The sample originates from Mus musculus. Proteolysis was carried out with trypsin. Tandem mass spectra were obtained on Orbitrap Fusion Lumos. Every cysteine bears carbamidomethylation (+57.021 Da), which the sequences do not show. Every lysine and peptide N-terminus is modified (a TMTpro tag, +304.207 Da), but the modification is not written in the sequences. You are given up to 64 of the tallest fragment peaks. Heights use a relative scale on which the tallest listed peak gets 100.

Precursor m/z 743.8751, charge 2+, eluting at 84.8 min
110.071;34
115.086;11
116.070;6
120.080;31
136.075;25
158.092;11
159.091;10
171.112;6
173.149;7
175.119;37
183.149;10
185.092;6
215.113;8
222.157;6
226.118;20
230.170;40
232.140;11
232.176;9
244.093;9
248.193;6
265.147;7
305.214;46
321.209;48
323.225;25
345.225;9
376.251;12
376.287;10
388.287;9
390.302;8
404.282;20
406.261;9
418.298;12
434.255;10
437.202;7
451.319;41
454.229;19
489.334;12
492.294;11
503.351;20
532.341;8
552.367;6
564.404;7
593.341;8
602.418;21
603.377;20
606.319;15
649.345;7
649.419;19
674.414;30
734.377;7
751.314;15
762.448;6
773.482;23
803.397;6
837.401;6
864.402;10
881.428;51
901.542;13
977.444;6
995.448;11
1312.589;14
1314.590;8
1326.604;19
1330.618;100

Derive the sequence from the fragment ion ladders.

The precursor ion (m/z 743.8751, charge 2+) has a neutral mass of 1485.736 Da.

Here is the y series, read from the C-terminus and starting from water plus a proton (19.018):
y1 175.119: +156.101 = R
y2 232.140: +57.021 = G
y3 345.225: +113.085 = L/I
y4 492.294: +147.069 = F
y5 593.341: +101.047 = T
y7 881.428: +288.087 = a gap, perhaps C(+57.02) + Q
Final y -> MH+: 605.31 = a gap, perhaps D + W, after taking off the terminal +304.21

From a start of one proton (1.007), the b ions read from the N-terminal end:
b2 606.319: +605.312 = a gap, perhaps D + W, after taking off the terminal +304.21
b3 734.377: +128.058 = Q
b5 995.448: +261.071 = a gap, perhaps C(+57.02) + T, or M(+15.99) + N

b 734.377 plus y 593.341 differs from the neutral mass plus two protons by 160.03 = C(+57.02)

Putting the steps together: [gap 605.312]QCTFLGR. This is not a full sequence. Mass does not tell L from I, so L stands for either.

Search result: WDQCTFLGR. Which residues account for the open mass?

605.312 Da is (tmtpro)-WD, whose residues add up to 605.313.
The peptide's calculated mass is 1485.736 Da.

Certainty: 99%
Fragment assignments: 881.428 y7; 305.214 intact tag; 175.119 y1; 120.080 immonium F; 606.319 b2; 232.140 y2; 995.448 b5; 158.092 y1-NH3; 492.294 y4; 864.402 y7-NH3; 159.091 immonium W; 345.225 y3; 593.341 y5; 215.113 y2-NH3; 734.377 b3; 977.444 b5-H2O